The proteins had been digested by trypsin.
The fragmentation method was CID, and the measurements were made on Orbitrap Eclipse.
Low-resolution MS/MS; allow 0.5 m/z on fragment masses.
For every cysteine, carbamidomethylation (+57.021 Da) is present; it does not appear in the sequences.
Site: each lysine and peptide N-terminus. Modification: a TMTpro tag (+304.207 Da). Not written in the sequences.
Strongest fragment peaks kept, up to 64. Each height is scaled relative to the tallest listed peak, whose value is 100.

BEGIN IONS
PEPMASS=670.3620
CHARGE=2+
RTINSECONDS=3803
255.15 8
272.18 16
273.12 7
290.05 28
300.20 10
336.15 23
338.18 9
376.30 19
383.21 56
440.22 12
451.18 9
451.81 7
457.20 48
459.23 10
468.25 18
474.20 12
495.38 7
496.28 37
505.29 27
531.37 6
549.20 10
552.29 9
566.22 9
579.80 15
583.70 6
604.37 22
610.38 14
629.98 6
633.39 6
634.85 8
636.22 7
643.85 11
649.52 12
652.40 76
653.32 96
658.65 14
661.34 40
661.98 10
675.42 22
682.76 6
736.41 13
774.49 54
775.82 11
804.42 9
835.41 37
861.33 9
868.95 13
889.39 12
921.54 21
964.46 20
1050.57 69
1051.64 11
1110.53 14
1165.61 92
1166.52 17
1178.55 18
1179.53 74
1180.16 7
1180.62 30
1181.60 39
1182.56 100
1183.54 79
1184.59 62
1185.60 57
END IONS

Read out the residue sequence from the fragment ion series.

Precursor m/z 670.3620 at 2+ works out to 1338.709 Da neutral mass.

From the C-terminus, the y series, with water plus one proton (19.018) as its origin:
y2 290.05: +271.03 = perhaps D + R (order unknown)
y4 566.22: +276.17 = perhaps E + F, or E + M(+15.99), or L/I + Y (order unknown)
y6 736.41: +170.19 = perhaps A + V, or G + L/I (order unknown)
y7 835.41: +99.00 = V
y8 964.46: +129.05 = E
Remainder from the last y ion to MH+: 375.26 = A with the terminal +304.21

The b series is read from the N-terminus and starts from a proton (1.007):
b1 376.30: +375.29 = A with the terminal +304.21
b2 505.29: +128.99 = E
b3 604.37: +99.08 = V
b4 675.42: +71.05 = A
b5 774.49: +99.07 = V
b6 921.54: +147.05 = F
b7 1050.57: +129.03 = E
b8 1165.61: +115.04 = D
Final b -> MH+ less water: 156.10 = R

Calculated mass 1338.710 Da; matched peptide AEVAVFEDR.

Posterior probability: 99%
Assigned peaks:
y2-H2O: 272.18
y2: 290.05
b1: 376.30
b2: 505.29
y4-NH3: 549.20
y4: 566.22
b3: 604.37
p-H2O++: 661.34
b4: 675.42
y6: 736.41
b5: 774.49
y7: 835.41
b6: 921.54
y8: 964.46
b7: 1050.57
b7 iso1: 1051.64
b8: 1165.61
b8 iso1: 1166.52